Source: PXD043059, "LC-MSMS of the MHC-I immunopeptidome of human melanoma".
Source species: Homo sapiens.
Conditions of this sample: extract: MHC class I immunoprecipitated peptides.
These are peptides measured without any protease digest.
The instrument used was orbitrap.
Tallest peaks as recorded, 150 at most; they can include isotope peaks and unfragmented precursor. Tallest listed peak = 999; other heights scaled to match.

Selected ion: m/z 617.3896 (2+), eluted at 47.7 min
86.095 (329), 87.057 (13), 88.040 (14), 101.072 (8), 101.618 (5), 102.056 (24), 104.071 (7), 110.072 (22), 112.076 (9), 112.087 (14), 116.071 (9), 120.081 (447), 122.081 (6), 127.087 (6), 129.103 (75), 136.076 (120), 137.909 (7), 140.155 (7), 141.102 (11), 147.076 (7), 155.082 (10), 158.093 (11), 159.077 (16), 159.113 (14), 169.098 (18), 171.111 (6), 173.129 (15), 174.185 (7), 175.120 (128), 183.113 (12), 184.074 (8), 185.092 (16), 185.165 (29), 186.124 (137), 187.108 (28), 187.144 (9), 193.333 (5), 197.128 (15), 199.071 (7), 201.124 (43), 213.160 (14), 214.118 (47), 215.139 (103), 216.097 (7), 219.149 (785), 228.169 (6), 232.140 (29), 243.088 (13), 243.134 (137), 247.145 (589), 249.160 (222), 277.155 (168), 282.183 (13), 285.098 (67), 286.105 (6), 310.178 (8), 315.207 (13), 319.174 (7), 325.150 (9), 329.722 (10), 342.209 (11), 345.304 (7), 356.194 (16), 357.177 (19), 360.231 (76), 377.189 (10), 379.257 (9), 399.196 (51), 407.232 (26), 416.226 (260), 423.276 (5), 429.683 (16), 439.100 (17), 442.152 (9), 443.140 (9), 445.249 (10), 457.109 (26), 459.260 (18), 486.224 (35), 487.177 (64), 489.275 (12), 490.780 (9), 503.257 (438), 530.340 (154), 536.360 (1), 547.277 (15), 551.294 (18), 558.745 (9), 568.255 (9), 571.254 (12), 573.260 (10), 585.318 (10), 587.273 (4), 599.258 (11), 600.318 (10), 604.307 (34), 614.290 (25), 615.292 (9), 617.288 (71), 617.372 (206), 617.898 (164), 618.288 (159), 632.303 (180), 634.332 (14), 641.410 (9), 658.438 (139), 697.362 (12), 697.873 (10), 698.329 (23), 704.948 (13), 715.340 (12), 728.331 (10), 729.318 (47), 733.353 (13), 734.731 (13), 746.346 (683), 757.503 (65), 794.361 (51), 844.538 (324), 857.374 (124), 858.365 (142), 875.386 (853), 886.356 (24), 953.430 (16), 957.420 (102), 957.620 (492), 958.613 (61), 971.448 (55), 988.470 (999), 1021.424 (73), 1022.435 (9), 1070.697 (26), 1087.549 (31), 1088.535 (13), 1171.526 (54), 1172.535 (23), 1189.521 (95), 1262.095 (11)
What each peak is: 175.120 [y(1)], 232.140 [y(2)], 360.231 [y(3)], 530.340 [y(5)], 658.438 [y(6)], 329.722 [y(6)++], 757.503 [y(7)], 379.257 [y(7)++], 844.538 [y(8)], 957.620 [y(9)], 1070.697 [y(10)], 277.155 [b(2)], 158.093 [y(1)-NH3], 641.410 [y(6)-NH3], 459.260 [b(4)-H2O], 249.160 [a(2)], 86.095 [L/I immonium], 112.087 [R-NH3 immonium], 136.076 [Y immonium]
Putative peptide: YIISVKGIKGR, probability 99%
Molecular formula: C57H100N16O14
Bond coverage: 9 of 10
From protein: Large ribosomal subunit protein uL14 (RPL23, P62829)
Location: 38-48
Precursor neutral mass: 1232.765 Da
Order not shown by the fragments: G7-I8
Another precursor seems to contribute: FVIENESPSGR, charge 2, m/z 617.81; its peaks: 247.145 [b(2)], 319.174 [y(3)], 416.226 [y(4)], 503.257 [y(5)], 632.303 [y(6)], 746.346 [y(7)], 875.386 [y(8)], 988.470 [y(9)]